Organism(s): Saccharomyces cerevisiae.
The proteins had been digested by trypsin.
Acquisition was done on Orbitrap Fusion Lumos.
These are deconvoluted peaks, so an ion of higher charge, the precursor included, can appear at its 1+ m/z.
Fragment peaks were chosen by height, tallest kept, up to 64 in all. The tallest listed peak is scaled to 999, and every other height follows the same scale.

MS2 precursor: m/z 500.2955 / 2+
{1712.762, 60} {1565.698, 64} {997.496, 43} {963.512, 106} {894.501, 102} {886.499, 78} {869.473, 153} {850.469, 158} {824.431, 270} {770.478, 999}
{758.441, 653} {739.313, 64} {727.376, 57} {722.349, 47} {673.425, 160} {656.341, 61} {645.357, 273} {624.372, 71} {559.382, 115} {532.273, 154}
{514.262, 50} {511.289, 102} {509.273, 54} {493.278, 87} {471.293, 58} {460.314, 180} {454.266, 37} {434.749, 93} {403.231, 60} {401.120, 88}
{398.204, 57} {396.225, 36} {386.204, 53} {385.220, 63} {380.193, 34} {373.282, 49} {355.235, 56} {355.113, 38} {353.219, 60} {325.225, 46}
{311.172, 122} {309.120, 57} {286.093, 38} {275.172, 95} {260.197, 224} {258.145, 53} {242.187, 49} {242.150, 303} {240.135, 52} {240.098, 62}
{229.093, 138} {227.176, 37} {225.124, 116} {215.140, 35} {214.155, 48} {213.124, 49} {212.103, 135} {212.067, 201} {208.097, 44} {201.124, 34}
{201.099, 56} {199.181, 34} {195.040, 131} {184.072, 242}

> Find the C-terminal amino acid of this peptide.
K (lysine).

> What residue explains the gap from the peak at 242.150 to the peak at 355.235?
The distance between the peaks is 113.085, which fits the residue mass of leucine or isoleucine (L/I), 113.084.

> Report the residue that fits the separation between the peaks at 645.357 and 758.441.
The spacing comes out at 113.084. That corresponds to leucine or isoleucine (L/I), residue mass 113.084.

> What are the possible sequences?
LQLLEQQK
Confidence: confident

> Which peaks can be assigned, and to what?
275.17 is y(2), 403.23 is y(3), 532.27 is y(4), 645.36 is y(5), 758.44 is y(6), 886.50 is y(7), 242.15 is b(2), 355.24 is b(3), 258.15 is y(2)-NH3, 385.22 is y(3)-H2O, 386.20 is y(3)-NH3, 514.26 is y(4)-H2O, 869.47 is y(7)-NH3, 434.75 is y(7)-H2O^2, 225.12 is b(2)-NH3, 214.16 is a(2)

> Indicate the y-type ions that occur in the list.
y2, y3, y4, y5, y6 and y7.